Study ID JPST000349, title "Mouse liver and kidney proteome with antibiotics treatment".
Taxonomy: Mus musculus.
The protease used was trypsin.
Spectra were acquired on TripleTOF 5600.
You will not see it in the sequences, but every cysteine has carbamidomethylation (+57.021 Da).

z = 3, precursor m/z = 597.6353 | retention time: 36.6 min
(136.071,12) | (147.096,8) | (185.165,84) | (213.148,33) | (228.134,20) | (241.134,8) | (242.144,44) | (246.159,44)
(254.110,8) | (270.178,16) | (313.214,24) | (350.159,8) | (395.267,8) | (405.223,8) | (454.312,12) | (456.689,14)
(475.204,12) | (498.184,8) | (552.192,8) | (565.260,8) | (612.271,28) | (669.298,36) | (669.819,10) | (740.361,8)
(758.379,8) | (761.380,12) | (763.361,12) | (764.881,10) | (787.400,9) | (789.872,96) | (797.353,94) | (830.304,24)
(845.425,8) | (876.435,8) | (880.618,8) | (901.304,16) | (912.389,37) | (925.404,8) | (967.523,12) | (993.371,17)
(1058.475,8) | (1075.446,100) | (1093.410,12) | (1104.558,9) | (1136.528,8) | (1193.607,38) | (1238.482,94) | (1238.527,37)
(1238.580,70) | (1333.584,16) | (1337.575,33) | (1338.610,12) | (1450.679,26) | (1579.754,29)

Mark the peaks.
185.17  a2
228.13  internal VGA
246.16  y2
270.18  b3
669.30  y11²⁺
789.87  y14²⁺
797.35  y7
912.39  y8
1075.45  y9
1238.53  y10
1337.58  y11
1450.68  y12

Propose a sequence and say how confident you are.
1. LVGAIVYYDGQHNDAR: confident

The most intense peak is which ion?
Identity of m/z 1075.446: y9 - the last 9 residues (YDGQHNDAR), charge 1+.

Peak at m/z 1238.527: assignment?
m/z: 1238.527 | Ion: y10 | Description: the last 10 residues (YYDGQHNDAR), charge 1+

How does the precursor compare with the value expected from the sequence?
m/z calculated: 597.6322. Resulting error: +5.2 ppm.